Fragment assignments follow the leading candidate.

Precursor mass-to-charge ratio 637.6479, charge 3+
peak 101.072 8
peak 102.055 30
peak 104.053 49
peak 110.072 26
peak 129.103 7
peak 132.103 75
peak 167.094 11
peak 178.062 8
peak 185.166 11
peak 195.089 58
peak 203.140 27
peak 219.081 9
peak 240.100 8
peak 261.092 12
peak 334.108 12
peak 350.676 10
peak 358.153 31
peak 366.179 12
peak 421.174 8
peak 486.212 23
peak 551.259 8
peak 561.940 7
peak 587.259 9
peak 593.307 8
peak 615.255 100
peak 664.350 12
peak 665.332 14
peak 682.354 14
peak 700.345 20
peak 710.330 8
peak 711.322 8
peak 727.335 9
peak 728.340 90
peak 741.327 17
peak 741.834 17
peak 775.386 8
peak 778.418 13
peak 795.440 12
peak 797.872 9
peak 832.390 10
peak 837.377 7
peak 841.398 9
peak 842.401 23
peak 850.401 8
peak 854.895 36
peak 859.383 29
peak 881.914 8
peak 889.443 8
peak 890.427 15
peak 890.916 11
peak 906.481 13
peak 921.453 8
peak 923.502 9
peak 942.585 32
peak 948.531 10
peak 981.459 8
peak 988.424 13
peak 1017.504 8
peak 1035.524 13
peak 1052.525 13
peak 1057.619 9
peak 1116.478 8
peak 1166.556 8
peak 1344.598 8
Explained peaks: 101.072 (immonium Q) | 102.055 (immonium E) | 104.053 (immonium M) | 110.072 (immonium H) | 132.103 (y1) | 167.094 (a2) | 195.089 (b2) | 203.140 (y2) | 261.092 (int ME) | 358.153 (b3) | 366.179 (int LDH) | 421.174 (int YQE) | 486.212 (b4) | 587.259 (a5) | 615.255 (b5) | 664.350 (y6-H2O) | 665.332 (y6-NH3) | 682.354 (y6) | 700.345 (a6) | 710.330 (b6-H2O) | 728.340 (b6) | 741.327 (b12(2+)) | 741.834 (b12(2+) 13C) | 778.418 (y7-NH3) | 795.440 (y7) | 797.872 (b13(2+)) | 850.401 (y14-NH3(2+)) | 854.895 (b14(2+)) | 859.383 (b7) | 906.481 (y8-NH3) | 923.502 (y8) | 988.424 (b8) | 1035.524 (y9-NH3) | 1116.478 (b9) | 1166.556 (y10-NH3) | 1344.598 (b11)
Best hit: GHYQEIMEQLDHLNAL, 90%
PTMs: none; Elemental formula: C83H127N23O27S; Mass error: +11.8 ppm; Backbone bonds with an ion: 14 of 15; From protein: Metallo-beta-lactamase family protein (SAMN02745219_00658, A0A1M6CFG6); Protein positions: 496-511

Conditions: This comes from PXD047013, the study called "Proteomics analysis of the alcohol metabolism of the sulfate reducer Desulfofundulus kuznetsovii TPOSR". The sample material stems from Desulfofundulus sp. TPOSR. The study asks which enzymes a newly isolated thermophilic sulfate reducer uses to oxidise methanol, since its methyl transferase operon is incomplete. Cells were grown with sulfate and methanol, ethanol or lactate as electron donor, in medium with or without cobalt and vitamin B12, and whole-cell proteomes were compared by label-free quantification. Experimental condition: strain: TPOSR (DSM 110707); genome: GCF_011393055.1; material: cells; treatment: methanol (20 mM) as electron donor; time: mid-exponential phase. Proteins were subjected to digestion with trypsin. The measurements used Orbitrap Exploris 480 as the mass spectrometer and HCD for fragmentation.